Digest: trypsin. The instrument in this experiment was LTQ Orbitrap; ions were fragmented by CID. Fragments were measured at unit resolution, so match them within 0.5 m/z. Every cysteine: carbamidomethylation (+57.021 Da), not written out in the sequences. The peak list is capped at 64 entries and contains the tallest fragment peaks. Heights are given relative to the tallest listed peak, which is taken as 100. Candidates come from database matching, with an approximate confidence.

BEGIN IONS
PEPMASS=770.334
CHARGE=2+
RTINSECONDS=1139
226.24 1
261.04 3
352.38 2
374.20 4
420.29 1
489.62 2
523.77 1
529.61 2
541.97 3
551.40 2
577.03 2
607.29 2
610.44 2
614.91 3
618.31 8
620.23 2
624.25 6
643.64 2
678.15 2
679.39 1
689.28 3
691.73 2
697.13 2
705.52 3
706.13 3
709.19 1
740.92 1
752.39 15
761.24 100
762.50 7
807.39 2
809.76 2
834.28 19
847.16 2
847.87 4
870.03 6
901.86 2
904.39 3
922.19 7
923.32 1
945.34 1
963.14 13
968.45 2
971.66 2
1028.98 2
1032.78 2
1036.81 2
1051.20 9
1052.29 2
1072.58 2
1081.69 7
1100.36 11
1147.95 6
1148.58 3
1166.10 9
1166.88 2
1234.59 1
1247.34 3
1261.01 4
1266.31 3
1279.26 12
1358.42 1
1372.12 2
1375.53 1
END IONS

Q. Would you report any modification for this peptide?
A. None to report.

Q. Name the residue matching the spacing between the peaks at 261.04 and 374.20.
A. The interval measures 113.16 and matches leucine or isoleucine (L/I), residue mass 113.08.

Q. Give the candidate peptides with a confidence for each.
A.
* EYFHETDEDINK [99%]

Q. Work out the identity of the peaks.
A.
- 761.24: precursor-H2O 2+
- 834.28: y7
- 963.14: y8
- 1279.26: b10
- 1100.36: y9
- 1166.10: b9
- 1051.20: b8
- 618.31: y5
- 922.19: b7
- 624.25: y10 2+
- 374.20: y3
- 1247.34: y10
- 261.04: y2
- 706.13: b5
- 904.39: b7-H2O
- 678.15: a5
- 1052.29: b8 M+1
- 923.32: b7 M+1